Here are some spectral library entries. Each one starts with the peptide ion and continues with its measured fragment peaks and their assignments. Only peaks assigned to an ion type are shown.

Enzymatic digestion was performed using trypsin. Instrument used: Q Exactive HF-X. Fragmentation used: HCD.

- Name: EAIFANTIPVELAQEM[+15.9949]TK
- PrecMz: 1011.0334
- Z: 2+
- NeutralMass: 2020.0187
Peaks
120.0827  91 = Imm-F
201.0899  163 = b2+
296.1652  50 = b3-H2O+
314.1761  177 = b3+
332.2017  39 = int. AIF
333.1606  39 = int. FAN
434.2104  42 = int. FANT
443.2352  58 = b4-H2O+
461.2465  51 = b4+
510.2974  39 = int. PVELA
524.2449  51 = y4+
532.2851  61 = b5+
652.3055  58 = y5+
723.3449  84 = y6+
729.3655  187 = b7-H2O+
730.3574  109 = b7-NH3+
747.3761  94 = b7+
836.4283  53 = y7+
842.4519  66 = b8-H2O+
843.4443  76 = b8-NH3+
965.4712  62 = y8+
1097.6012  340 = y10-CH4SO+
1161.5992  999 = y10+
1274.6870  110 = y11+
1375.7345  62 = y12+
1489.7795  85 = y13+
1560.8197  54 = y14+
$$$$
Reliability: confident, 99%

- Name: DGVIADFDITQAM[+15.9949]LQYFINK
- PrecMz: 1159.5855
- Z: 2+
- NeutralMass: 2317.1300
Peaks
129.1043  89 = y1-H2O+
147.1152  111 = y1+
215.1420  203 = int. IT
244.1331  260 = a3+
261.1586  353 = y2+
272.1279  999 = b3+
300.1604  181 = int. IAD
374.2462  231 = y3+
385.2139  308 = b4+
449.1748  119 = int. ADFD
456.2514  128 = b5+
521.3141  265 = y4+
553.2706  70 = b6-H2O+
571.2798  159 = b6+
684.3798  230 = y5+
718.3531  102 = b7+
812.4409  138 = y6+
833.3750  152 = b8+
925.5262  112 = y7+
946.4543  72 = b9+
1072.5743  89 = y8+
1143.6042  203 = y9+
1271.6765  109 = y10+
1308.7139  127 = y11-CH4SO+
1372.7137  335 = y11+
1485.7826  96 = y12+
1600.8262  103 = y13+
$$$$
Reliability: confident, 99%

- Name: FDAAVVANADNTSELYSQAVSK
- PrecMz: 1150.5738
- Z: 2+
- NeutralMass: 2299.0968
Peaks
120.0827  160 = Imm-F
147.1149  82 = y1+
234.1483  444 = y2+
242.1534  249 = int. AAV
258.1121  245 = int. DAA
263.1064  179 = b2+
270.1849  87 = int. AVV
333.2180  231 = y3+
334.1445  627 = b3+
341.2231  162 = int. AAVV
357.1817  536 = int. DAAV
377.1874  159 = a4+
404.2563  343 = y4+
405.1827  943 = b4+
486.2401  102 = b5-H2O+
504.2522  999 = b5+
532.3198  130 = y5+
603.3234  295 = b6+
619.3500  582 = y6+
674.3611  143 = b7+
782.4155  356 = y7+
859.4441  126 = b9+
895.5018  203 = y8+
1024.5425  90 = y9+
1111.5803  224 = y10+
1212.6271  131 = y11+
1326.6735  165 = y12+
1441.7007  313 = y13+
1512.7450  230 = y14+
1626.7817  327 = y15+
1697.8212  395 = y16+
1796.9016  201 = y17+
$$$$
Reliability: confident, 99%

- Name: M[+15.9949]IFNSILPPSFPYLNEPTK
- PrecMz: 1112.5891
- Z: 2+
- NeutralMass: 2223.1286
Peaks
233.1351  147 = a2+
261.1308  204 = b2+
345.2179  48 = y3+
374.2158  54 = int. PYL
408.2011  166 = b3+
522.2442  100 = b4+
591.2637  79 = b5-H2O+
609.2794  137 = b5+
694.3695  46 = a6+
695.3654  71 = y12++
704.3540  127 = b6-H2O+
722.3666  99 = b6+
817.4388  47 = b7-H2O+
818.4280  115 = b7-NH3+
961.5159  120 = y8+
1195.6166  51 = y10+
1292.6724  76 = y11+
1389.7247  999 = y12+
1502.8137  192 = y13+
$$$$
Reliability: confident, 99%